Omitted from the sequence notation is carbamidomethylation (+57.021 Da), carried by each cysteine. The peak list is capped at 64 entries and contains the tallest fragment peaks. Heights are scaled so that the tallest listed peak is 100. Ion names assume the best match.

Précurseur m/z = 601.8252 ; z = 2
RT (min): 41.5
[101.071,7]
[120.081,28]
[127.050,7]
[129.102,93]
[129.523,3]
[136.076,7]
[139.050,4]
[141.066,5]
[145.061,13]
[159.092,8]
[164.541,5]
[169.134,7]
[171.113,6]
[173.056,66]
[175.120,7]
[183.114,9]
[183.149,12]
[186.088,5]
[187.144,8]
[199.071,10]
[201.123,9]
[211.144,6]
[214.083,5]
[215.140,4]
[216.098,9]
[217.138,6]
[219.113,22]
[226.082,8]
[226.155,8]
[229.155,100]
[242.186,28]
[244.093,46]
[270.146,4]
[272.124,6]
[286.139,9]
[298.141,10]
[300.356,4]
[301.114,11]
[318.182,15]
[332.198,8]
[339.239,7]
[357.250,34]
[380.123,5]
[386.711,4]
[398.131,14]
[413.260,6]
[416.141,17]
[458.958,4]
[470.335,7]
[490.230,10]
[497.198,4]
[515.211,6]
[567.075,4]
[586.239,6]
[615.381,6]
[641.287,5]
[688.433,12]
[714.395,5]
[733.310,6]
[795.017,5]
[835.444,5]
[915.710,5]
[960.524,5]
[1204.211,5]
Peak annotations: 229.16 y2 +PL, 357.25 y3 +K, 470.34 y4 +I, 688.43 y6 +AF, 173.06 b2 +DG, 244.09 b3 +A, 301.11 b4 +G, 416.14 b5 +D, 515.21 b6 +V, 586.24 b7 +A, 733.31 b8 +F, 211.14 y2-H2O, 339.24 y3-H2O, 226.08 b3-H2O, 398.13 b5-H2O, 497.20 b6-H2O, 145.06 a2, 216.10 a3, 171.11 int. VA, 186.09 int. GAG, 219.11 int. AF, 226.16 int. KP, 242.19 int. IK, 272.12 int. GDV, 286.14 int. DVA, 318.18 int. VAF, 332.20 int. AFI, 120.08 immonium F
Candidate peptides:
#1 DGAGDVAFIKPL (99%)
Modified residues: none
Calculated mass: 1201.6343 Da
Precursor mass error: +1.3 ppm
Share of listed intensity explained: 62%
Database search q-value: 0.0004

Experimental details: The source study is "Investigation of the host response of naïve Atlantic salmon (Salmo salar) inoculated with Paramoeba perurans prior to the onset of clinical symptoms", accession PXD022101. Sampled organism(s): Salmo salar. The sample: material: blood serum. Digestion was done with trypsin. Which instrument and fragmentation? Q Exactive and HCD.